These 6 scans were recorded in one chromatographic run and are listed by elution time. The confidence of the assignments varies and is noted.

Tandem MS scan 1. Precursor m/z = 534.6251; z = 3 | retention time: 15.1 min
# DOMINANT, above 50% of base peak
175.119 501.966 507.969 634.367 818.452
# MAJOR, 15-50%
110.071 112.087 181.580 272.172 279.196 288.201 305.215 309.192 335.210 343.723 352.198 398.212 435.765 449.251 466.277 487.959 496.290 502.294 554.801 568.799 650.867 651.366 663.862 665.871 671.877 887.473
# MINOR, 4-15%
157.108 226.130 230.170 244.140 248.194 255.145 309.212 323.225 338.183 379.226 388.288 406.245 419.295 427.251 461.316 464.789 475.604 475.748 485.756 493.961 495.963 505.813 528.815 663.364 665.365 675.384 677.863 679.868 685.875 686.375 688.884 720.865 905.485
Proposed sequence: [TMTpro]-RRS[Phospho]PSPAPPPR (0.99)
Peak identities: 112.087: immonium R-NH3; 157.108: y1-H2O; 175.119: y1; 255.145: y2-NH3; 272.172: y2; 305.215: whole tag; 309.212: b2(2+); 343.723: b3-H3PO4(2+); 352.198: y3-NH3; 435.765: b5-H3PO4(2+); 449.251: y4-NH3; 461.316: b1; 466.277: y4; 475.748: b5-H2O(2+); 501.966: parent-H3PO4(3+); 568.799: b7(2+); 634.367: y6; 818.452: y8; 887.473: y9-H3PO4

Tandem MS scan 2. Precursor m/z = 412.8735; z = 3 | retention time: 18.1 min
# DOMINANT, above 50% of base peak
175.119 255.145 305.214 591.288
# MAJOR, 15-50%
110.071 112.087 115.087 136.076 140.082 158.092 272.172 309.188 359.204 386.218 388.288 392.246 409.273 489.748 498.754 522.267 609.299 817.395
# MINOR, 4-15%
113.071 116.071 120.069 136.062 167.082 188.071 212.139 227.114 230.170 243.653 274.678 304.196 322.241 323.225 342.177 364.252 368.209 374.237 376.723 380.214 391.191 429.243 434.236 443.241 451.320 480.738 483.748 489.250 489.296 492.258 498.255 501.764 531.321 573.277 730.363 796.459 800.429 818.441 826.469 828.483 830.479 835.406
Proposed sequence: [TMTpro]-SRS[Phospho]YSPR (0.98)
Peak identities: 112.087: immonium R-NH3; 136.076: immonium Y; 158.092: y1-NH3; 175.119: y1; 255.145: y2-NH3; 272.172: y2; 274.678: b2(2+); 305.214: whole tag; 309.188: b3-H3PO4(2+); 342.177: y3-NH3; 359.204: y3; 364.252: a1; 380.214: parent-H3PO4(3+); 392.246: b1; 434.236: b5-H3PO4(2+); 522.267: y4; 531.321: b2-NH3; 591.288: y5-H3PO4

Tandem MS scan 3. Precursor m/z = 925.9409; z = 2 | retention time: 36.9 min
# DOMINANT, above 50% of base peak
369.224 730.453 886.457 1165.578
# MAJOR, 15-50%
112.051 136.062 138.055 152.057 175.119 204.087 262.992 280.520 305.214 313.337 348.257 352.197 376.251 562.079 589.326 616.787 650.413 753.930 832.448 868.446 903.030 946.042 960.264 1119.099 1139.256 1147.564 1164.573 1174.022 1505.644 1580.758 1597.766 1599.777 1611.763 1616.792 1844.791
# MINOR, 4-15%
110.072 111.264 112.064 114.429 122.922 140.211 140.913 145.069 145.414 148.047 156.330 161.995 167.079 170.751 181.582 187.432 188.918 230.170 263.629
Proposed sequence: [TMTpro]-AGSS[Phospho]PAQGAQNEPPR (0.80) / [TMTpro]-AGS[Phospho]SPAQGAQNEPPR (0.10)
Too few site-determining ions to place the modification firmly.
Peak identities for the first candidate: 175.119: y1; 305.214: whole tag; 348.257: a1; 352.197: y3-NH3; 369.224: y3; 376.251: b1; 589.326: b4-H3PO4; 1147.564: y11-NH3; 1164.573: y11

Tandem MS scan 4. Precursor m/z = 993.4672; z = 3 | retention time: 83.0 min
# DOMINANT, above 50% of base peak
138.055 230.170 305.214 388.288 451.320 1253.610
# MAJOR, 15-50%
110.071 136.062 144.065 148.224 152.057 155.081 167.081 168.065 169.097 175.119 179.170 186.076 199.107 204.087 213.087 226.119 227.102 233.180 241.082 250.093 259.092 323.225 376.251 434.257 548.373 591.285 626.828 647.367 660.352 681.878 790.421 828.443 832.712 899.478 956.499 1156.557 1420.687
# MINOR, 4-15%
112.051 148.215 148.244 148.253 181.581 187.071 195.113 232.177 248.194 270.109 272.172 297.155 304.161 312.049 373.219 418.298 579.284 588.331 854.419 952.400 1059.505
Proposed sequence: [TMTpro]-EPEPAAGPQAEESATVSAPAPM[Oxidation]S[Phospho]PTR (0.90)
Peak identities: 175.119: y1; 305.214: whole tag; 373.219: y3; 434.257: b1; 660.352: b3; 828.443: b5; 854.419: y8-H3PO4; 899.478: b6; 952.400: y8; 956.499: b7

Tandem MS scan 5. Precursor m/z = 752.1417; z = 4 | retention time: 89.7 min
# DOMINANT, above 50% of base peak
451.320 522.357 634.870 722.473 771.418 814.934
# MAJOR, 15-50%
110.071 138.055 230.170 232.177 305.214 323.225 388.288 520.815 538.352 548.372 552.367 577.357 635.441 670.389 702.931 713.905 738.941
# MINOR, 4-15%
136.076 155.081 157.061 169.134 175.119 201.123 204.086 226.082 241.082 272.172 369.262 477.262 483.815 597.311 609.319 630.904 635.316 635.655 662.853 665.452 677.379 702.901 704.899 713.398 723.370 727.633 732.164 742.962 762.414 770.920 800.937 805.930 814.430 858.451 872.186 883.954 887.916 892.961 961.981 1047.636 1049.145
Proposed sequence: [TMTpro]-K[TMTpro]SSELDASDSSS[Phospho]SSNLSLAK[TMTpro] (0.45) / [TMTpro]-K[TMTpro]SSELDASDSSSSS[Phospho]NLSLAK[TMTpro] (0.20) / [TMTpro]-K[TMTpro]SSELDASDSSSS[Phospho]SNLSLAK[TMTpro] (0.20) / [TMTpro]-K[TMTpro]SSELDASDSS[Phospho]SSSNLSLAK[TMTpro] (0.05)
Too few site-determining ions to place the modification firmly.
Peak identities for the first candidate: 201.123: internal LS; 305.214: whole tag; 369.262: b1(2+); 451.320: y1; 520.815: b4(2+); 522.357: y2; 577.357: b5(2+); 634.870: b6(2+); 635.441: y3; 670.389: b7(2+); 704.899: b8-H2O(2+); 713.905: b8(2+); 722.473: y4; 762.414: b9-H2O(2+); 771.418: b9(2+); 805.930: b10-H2O(2+); 814.934: b10(2+); 858.451: b11(2+); 892.961: b12-H3PO4(2+)

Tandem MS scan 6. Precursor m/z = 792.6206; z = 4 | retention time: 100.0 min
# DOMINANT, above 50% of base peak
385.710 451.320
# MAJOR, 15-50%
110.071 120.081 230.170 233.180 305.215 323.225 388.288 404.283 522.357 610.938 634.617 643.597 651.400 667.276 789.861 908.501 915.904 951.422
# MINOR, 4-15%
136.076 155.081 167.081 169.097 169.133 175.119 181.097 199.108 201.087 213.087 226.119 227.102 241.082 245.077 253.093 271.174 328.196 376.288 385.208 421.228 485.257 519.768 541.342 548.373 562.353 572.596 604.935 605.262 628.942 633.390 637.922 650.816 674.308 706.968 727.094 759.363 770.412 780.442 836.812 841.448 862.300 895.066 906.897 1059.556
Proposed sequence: [TMTpro]-VHNDAQS[Phospho]FDYDHDAFLGAEEAK[TMTpro] (0.99)
Peak identities: 110.071: immonium H; 120.081: immonium F; 136.076: immonium Y; 201.087: internal AE; 253.093: internal DH; 271.174: b2(2+); 305.215: whole tag; 328.196: b3(2+); 376.288: a1; 385.710: b4(2+); 404.283: b1; 421.228: b5(2+); 451.320: y1; 485.257: b6(2+); 519.768: b7-H3PO4(2+); 522.357: y2; 541.342: b2; 633.390: y3-H2O; 643.597: b13(3+); 650.816: b9-H3PO4(2+); 651.400: y3; 667.276: b14(3+); 770.412: b4; 780.442: y4; 789.861: b11-H3PO4(2+); 841.448: b5; 908.501: y6; 915.904: b13-H3PO4(2+); 951.422: b14-H3PO4(2+)

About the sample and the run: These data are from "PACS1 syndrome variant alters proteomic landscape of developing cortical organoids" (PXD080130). In terms of species, the sample is from Homo sapiens. Conditions of this sample: material: cortical organoids. Digestion protease: trypsin. Peptides were fragmented with HCD and the spectra were recorded on Orbitrap Fusion Lumos.